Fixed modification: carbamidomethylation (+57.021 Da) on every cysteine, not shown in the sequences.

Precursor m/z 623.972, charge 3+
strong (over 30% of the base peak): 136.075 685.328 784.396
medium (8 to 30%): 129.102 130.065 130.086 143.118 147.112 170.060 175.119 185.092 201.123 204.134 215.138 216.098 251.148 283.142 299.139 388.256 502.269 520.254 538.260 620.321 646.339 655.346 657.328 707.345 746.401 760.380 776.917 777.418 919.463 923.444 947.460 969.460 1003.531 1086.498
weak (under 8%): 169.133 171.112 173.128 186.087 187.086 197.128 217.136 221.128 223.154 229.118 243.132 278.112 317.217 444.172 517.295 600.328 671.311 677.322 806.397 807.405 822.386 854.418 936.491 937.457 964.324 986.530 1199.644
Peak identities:
y1: 147.112
y2: 204.134
y3: 317.217
y4: 388.256
y5: 517.295
y6: 646.339
y7: 760.380
y8: 923.444
y9: 1086.498
b2: 251.148
b5: 538.260
b6: 685.328
b7: 784.396
b8: 947.460
y1-H2O: 129.102
y1-NH3: 130.086
b5-H2O: 520.254
a2: 223.154
a8: 919.463
IG-CO internal: 143.118
IG internal: 171.112
ID-CO internal: 201.123
ID internal: 229.118
YN internal: 278.112
NEEA internal: 444.172
immonium Y: 136.075
Peptide: HIDTAFVYYNEEAIGK
Conf.: firm, 99%
Modifications: none | Theoretical neutral mass: 1868.8945 Da | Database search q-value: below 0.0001 | Protein: NADP-dependent oxidoreductase domain-containing protein (100116032, A0A7M7G397) | Residues: 68-83 | Organism: Nasonia vitripennis | Order taken from the database: H1-I2, D3-A5

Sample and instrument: Sample: Nasonia vitripennis. Proteolysis: trypsin. The mass spectrometer was Q Exactive HF.